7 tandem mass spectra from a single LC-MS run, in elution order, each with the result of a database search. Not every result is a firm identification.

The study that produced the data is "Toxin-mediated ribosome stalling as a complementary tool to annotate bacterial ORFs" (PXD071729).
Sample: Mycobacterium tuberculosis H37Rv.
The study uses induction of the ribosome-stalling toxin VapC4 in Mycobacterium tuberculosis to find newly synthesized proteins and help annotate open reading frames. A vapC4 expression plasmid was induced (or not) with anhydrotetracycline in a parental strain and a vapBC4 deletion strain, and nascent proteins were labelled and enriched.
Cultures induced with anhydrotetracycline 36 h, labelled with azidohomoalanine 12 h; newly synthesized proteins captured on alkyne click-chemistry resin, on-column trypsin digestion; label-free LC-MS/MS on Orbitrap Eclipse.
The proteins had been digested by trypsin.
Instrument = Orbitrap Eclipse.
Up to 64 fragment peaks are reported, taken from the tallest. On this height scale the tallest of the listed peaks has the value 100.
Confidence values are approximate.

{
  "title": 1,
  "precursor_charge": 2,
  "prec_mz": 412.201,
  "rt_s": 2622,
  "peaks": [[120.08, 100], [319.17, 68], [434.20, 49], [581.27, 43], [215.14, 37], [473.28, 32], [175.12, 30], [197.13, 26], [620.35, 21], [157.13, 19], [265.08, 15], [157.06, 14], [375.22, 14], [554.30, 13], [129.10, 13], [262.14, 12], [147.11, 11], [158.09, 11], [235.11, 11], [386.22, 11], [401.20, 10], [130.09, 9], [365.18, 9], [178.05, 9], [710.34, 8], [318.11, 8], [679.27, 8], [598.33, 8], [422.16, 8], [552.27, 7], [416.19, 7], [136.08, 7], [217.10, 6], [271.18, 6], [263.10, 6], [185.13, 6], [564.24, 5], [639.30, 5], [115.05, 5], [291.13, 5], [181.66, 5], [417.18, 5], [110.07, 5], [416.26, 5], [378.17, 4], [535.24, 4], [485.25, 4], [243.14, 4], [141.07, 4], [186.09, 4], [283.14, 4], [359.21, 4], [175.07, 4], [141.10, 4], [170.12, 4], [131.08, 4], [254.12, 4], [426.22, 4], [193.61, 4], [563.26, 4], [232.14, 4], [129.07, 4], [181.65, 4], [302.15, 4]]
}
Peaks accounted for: 175.12 [y1 +R] | 319.17 [y3 +GS] | 434.20 [y4 +D] | 581.27 [y5 +F] | 291.13 [y5²⁺] | 243.14 [b2 +EL] | 158.09 [y1-NH3] | 302.15 [y3-NH3] | 416.19 [y4-H2O] | 417.18 [y4-NH3] | 563.26 [y5-H2O] | 564.24 [y5-NH3] | 215.14 [a2] | 235.11 [internal FD-CO] | 263.10 [internal FD] | 120.08 [Imm-F]
ID: ELFDGSR
Confidence in the match: 0.70

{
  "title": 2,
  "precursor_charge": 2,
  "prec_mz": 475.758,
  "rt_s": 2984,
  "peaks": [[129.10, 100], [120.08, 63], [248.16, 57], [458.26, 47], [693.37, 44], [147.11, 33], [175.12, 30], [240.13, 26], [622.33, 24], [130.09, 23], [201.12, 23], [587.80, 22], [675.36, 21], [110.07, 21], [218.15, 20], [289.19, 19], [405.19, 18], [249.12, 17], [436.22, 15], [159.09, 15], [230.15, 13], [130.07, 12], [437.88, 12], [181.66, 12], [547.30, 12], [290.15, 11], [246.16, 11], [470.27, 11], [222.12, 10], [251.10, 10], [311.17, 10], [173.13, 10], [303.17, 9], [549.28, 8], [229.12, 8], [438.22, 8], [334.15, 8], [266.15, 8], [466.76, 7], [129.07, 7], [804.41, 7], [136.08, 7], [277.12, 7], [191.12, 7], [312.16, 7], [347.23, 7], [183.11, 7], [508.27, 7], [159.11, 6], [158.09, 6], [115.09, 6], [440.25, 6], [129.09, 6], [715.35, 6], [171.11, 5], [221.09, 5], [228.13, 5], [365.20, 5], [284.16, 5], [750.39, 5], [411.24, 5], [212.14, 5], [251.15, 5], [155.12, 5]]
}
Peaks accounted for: 147.11 [y1 +K] | 218.15 [y2 +A] | 289.19 [y3 +A] | 622.33 [y5 +FW] | 693.37 [y6 +A] | 411.24 [y7²⁺ +K] | 129.10 [y1-H2O] | 130.09 [y1-NH3] | 201.12 [y2-NH3] | 240.13 [b2-H2O] | 311.17 [b3-H2O] | 312.16 [b3-NH3] | 230.15 [a2] | 466.76 [p-H2O²⁺] | 405.19 [internal AFW] | 120.08 [Imm-F] | 159.09 [Imm-W]
ID: EKAFWAAK
Confidence in the match: 0.98

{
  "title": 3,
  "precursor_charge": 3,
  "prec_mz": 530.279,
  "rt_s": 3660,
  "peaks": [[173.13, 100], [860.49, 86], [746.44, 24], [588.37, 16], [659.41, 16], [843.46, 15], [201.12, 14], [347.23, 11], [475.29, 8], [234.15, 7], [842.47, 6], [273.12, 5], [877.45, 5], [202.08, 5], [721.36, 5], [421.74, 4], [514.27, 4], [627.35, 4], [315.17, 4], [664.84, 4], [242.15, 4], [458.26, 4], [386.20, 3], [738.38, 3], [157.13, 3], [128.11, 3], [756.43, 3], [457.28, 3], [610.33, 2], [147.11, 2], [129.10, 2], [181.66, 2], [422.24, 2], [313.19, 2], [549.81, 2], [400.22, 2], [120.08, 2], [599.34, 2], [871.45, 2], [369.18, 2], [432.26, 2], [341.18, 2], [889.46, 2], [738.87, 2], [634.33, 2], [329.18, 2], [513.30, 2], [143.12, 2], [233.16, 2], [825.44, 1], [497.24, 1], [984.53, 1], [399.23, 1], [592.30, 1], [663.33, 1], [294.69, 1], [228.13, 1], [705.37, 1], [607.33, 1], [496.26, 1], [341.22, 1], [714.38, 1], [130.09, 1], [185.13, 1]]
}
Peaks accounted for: none
ID: not identified
Part of the spectrum fits: SINSALQLSK, charge 2, m/z 530.80; its peaks: 147.11 [y1] | 201.12 [b2] | 234.15 [y2] | 315.17 [b3] | 347.23 [y3] | 475.29 [y4] | 588.37 [y5] | 659.41 [y6] | 714.38 [b7] | 746.44 [y7] | 860.49 [y8]

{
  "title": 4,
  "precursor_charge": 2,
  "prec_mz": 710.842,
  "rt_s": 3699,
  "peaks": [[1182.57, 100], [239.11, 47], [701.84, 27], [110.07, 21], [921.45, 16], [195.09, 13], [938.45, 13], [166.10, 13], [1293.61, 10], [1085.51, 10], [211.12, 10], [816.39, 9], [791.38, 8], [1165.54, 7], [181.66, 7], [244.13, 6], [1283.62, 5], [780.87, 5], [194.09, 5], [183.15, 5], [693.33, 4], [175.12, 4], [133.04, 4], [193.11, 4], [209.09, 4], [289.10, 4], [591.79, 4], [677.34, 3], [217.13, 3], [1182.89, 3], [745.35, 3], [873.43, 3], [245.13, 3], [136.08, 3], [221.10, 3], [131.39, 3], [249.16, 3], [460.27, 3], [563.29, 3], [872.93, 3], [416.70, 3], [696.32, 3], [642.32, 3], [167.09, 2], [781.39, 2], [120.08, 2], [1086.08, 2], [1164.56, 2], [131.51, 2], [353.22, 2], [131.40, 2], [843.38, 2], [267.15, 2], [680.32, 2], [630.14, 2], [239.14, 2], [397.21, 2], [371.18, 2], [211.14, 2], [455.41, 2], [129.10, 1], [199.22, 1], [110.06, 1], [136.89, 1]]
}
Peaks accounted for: none
ID: unknown

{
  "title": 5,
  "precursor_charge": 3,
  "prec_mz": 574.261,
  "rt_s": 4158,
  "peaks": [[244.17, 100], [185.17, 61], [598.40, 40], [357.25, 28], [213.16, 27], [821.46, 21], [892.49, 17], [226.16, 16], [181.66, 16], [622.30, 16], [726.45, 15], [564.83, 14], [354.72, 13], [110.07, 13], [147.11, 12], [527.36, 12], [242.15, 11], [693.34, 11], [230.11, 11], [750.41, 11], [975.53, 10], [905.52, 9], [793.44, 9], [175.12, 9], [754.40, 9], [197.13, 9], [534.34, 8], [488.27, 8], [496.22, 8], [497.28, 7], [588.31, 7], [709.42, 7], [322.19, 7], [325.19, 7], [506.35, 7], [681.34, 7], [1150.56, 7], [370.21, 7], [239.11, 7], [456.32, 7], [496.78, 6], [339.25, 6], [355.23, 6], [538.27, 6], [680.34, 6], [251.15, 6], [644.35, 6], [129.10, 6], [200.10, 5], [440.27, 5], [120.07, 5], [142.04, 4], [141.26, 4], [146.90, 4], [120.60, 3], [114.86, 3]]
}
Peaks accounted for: none
ID: unknown
Part of the spectrum fits: VLLAHTDAATQAAVLPK, charge 3, m/z 573.67; its peaks: 147.11 [y1] | 213.16 [b2] | 244.17 [y2] | 357.25 [y3] | 456.32 [y4] | 527.36 [y5] | 534.34 [b5] | 598.40 [y6] | 726.45 [y7] | 750.41 [b7] | 821.46 [b8] | 892.49 [b9]

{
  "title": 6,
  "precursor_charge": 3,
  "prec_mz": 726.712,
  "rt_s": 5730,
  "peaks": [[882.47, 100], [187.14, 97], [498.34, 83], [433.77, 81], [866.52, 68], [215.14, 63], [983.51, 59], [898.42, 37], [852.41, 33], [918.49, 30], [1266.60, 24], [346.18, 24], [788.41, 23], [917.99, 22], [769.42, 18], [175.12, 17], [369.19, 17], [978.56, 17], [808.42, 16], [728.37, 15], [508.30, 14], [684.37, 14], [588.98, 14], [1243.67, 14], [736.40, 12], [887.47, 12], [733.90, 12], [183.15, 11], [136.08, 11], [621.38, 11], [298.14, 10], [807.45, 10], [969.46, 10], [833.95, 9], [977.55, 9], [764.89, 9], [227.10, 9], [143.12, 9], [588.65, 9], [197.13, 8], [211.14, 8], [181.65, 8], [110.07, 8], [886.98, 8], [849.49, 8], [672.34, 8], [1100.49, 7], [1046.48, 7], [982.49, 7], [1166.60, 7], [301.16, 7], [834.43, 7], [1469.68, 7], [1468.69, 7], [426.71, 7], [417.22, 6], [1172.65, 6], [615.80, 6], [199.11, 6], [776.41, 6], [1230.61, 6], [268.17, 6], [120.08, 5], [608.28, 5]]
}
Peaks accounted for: 175.12 [y1 +R] | 508.30 [y4 +PHV] | 621.38 [y5 +L] | 736.40 [y6 +D] | 807.45 [y7 +A] | 977.55 [y9 +GL] | 110.07 [Imm-H] | 136.08 [Imm-Y]
ID: VGYSPIDGPESVGLADLPHVR
Confidence in the match: 0.90
Looks chimeric with: TIMAPEAVGESLDPRDPLLR, charge 3, m/z 727.39; its peaks: 215.14 [b2] | 346.18 [b3] | 417.22 [b4] | 498.34 [y4] | 866.52 [y7]

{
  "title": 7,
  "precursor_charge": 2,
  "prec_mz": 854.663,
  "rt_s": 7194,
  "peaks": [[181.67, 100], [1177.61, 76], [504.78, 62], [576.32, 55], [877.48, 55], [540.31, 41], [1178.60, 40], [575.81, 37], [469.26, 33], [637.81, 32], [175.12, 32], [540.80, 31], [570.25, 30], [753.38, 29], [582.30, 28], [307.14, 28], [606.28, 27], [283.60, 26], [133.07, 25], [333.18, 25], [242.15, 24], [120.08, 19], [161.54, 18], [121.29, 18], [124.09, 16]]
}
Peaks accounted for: none
ID: unidentified